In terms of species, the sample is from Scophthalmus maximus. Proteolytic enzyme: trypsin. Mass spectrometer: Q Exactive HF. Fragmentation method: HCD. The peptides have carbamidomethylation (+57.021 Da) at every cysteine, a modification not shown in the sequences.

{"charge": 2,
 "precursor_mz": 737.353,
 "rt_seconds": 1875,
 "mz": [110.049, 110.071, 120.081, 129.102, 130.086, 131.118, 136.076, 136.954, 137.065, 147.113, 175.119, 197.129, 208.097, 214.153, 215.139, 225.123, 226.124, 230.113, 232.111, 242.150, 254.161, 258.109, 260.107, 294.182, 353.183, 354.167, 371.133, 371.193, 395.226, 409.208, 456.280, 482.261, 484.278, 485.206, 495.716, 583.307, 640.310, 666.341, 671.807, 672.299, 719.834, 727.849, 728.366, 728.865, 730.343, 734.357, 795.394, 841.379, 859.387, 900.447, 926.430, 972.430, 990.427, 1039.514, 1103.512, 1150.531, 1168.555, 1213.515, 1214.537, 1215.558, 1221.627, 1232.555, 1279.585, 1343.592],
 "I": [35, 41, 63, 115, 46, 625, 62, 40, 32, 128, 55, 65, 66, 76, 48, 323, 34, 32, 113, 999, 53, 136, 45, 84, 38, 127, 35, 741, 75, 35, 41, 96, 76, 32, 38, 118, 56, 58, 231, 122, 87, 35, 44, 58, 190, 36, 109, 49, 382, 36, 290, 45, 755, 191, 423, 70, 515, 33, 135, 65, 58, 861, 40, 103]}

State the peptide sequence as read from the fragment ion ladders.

The neutral mass of the precursor (m/z 737.353, 2+) is 1472.691 Da.

y series read C-terminus first; origin at water plus a proton (19.018):
y1 147.113: +128.095 = K
y2 294.182: +147.069 = F
y3 395.226: +101.044 = T
y4 482.261: +87.035 = S
y5 583.307: +101.046 = T
y6 730.343: +147.036 = M(+15.99)
y7 859.387: +129.044 = E
y8 990.427: +131.040 = M
y9 1103.512: +113.085 = L/I
y10 1232.555: +129.043 = E
Difference between MH+ and the last y ion: 241.14 = a gap consistent with L/I + Q

Reading from the N-terminal end, the b series starts at a proton (1.007):
b2 242.150: +241.143 = a gap consistent with L/I + Q
b3 371.193: +129.043 = E
b4 484.278: +113.085 = L/I

Partial sequence: [241.143 Da]ELMEM[+15.9949]TSTFK. Any L could be I.

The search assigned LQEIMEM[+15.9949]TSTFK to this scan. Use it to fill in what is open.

241.143 = LQ (calculated 241.143)
Whole peptide: calculated 1472.689 Da, measured 1472.691.

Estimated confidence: secure
Fragment annotation: 147.113 is y_1, 294.182 is y_2, 395.226 is y_3, 482.261 is y_4, 583.307 is y_5, 730.343 is y_6, 859.387 is y_7, 990.427 is y_8, 495.716 is y_8²⁺, 1103.512 is y_9, 1232.555 is y_10, 242.150 is b_2, 371.193 is b_3, 484.278 is b_4, 129.102 is y_1-H2O, 130.086 is y_1-NH3, 795.394 is y_7-CH4SO, 841.379 is y_7-H2O, 926.430 is y_8-CH4SO, 1039.514 is y_9-CH4SO, 1168.555 is y_10-CH4SO, 1214.537 is y_10-H2O, 1343.592 is y_11-NH3, 671.807 is y_11-H2O²⁺, 672.299 is y_11-NH3²⁺, 225.123 is b_2-NH3, 353.183 is b_3-H2O, 354.167 is b_3-NH3, 214.153 is a_2, 456.280 is a_4, 230.113 is internal QE-CO, 258.109 is internal QE, 120.081 is Imm-F